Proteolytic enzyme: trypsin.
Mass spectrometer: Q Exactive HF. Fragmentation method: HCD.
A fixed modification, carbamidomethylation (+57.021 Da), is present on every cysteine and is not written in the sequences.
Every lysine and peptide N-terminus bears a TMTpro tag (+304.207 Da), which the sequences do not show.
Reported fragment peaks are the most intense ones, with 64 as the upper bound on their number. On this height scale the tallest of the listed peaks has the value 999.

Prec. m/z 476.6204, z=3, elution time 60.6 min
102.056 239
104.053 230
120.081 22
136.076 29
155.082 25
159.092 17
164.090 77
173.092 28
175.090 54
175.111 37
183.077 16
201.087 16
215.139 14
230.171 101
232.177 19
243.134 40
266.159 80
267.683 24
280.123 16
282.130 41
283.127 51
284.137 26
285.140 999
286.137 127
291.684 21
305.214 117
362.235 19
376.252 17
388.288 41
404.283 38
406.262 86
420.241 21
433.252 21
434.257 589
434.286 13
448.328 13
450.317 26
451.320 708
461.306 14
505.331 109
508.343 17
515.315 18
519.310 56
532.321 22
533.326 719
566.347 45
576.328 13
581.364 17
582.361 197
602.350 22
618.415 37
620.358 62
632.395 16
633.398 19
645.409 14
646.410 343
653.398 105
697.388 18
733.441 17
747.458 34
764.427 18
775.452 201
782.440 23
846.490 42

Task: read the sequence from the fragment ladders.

Neutral precursor mass: 1426.839 Da, from m/z 476.6204 at charge 3+.

y series, reading in from the C-terminus, initial value water plus a proton (19.018):
y1 451.320: +432.302 = K(+304.21)
y2 582.361: +131.041 = M
y3 653.398: +71.037 = A
y4 782.440: +129.042 = E
Remainder from the last y ion to MH+: 645.41 = a stretch of undetermined residues

b ions read from the N-terminal end; the starting point is a proton (1.007):
b1 434.257: +433.250 = E with the terminal +304.21
b2 533.326: +99.069 = V
b3 646.410: +113.084 = L/I
b4 775.452: +129.042 = E
b5 846.490: +71.038 = A
Taking water and the last b ion from MH+ leaves 563.35 = tentatively K(+304.21) + M, order unknown

Assigned peptide EVLEAMK, theoretical mass 1426.835 Da. Caveat: nothing in these steps tells L from I.

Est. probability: 99%
Fragment ions: 451.320: y1, 582.361: y2, 291.684: y2++, 653.398: y3, 782.440: y4, 434.257: b1, 533.326: b2, 646.410: b3, 775.452: b4, 846.490: b5, 764.427: y4-H2O, 515.315: b2-H2O, 406.262: a1, 505.331: a2, 618.415: a3, 747.458: a4, 173.092: int EA-CO, 183.077: int EA-H2O, 201.087: int EA, 215.139: int LE-CO, 243.134: int LE, 102.056: imm(E), 104.053: imm(M), 305.214: intact tag